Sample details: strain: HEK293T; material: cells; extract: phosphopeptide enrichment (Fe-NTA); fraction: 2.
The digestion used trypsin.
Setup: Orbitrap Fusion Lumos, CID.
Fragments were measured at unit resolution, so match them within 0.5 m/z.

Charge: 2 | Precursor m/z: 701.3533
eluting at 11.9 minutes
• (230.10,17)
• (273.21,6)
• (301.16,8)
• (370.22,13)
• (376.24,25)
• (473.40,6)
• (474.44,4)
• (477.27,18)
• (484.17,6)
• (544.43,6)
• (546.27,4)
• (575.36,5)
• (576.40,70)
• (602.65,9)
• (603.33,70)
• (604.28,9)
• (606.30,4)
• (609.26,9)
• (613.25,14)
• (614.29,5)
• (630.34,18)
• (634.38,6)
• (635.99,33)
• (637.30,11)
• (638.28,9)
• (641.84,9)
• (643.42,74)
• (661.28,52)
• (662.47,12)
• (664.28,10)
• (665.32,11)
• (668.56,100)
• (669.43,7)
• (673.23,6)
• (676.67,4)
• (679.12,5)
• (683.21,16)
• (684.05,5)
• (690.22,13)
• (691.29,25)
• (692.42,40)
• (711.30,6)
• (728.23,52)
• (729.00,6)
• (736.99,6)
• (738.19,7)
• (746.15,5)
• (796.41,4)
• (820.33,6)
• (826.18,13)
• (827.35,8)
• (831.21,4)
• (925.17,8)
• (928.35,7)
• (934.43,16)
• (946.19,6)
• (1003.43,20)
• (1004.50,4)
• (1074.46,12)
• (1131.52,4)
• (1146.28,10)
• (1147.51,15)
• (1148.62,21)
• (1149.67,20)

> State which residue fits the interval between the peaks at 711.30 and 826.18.
The step is 114.88; aspartate (D) has residue mass 115.03 and matches it.

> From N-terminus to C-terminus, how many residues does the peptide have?
8 residues long.

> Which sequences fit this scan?
[TMT6plex]-AS[Phospho]NEDVTK[TMT6plex]
Match probability: 99%

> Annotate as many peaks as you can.
273.21 → a1
301.16 → b1
370.22 → b2-H3PO4
376.24 → y1
477.27 → y2
484.17 → b3-H3PO4
576.40 → y3
613.25 → b4-H3PO4
614.29 → b4-H3PO4+i
683.21 → a4
691.29 → y4
692.42 → precursor-H2O^2
711.30 → b4
728.23 → b5-H3PO4
820.33 → y5
826.18 → b5
928.35 → b7-H3PO4
934.43 → y6
1003.43 → y7-H3PO4
1004.50 → y7-H3PO4+i